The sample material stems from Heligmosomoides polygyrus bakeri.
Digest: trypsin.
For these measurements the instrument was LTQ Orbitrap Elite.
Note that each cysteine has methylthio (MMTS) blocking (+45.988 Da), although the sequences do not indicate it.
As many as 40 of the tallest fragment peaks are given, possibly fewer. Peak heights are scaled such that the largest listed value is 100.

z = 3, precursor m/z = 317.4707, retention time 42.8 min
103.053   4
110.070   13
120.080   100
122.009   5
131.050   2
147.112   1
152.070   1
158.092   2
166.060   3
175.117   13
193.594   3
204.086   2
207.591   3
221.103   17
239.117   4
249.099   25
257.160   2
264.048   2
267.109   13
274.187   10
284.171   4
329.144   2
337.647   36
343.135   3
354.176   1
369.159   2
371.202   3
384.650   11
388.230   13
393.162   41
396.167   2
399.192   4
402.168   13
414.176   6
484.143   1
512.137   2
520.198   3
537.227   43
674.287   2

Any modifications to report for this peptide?
The answer is no.

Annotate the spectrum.
175.117 y(1); 274.187 y(2); 388.230 y(3); 537.227 y(4); 674.287 y(5); 337.647 y(5) 2+; 402.168 y(6) 2+; 414.176 b(3); 207.591 b(3) 2+; 158.092 y(1)-NH3; 257.160 y(2)-NH3; 371.202 y(3)-NH3; 520.198 y(4)-NH3; 393.162 y(6)-H2O 2+; 396.167 b(3)-H2O; 249.099 int EH-H2O; 264.048 int CN; 267.109 int EH; 110.070 imm(H); 120.080 imm(F)

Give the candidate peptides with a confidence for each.
FEHCNVR
Confidence: near certain, 99%

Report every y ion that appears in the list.
y1, y2, y3, y4, y5 and y6.

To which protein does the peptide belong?
ZP domain-containing protein (HPBE_LOCUS13415, A0A3P8AGS5), residues 366 to 372; number of other genes with the same peptide: 1.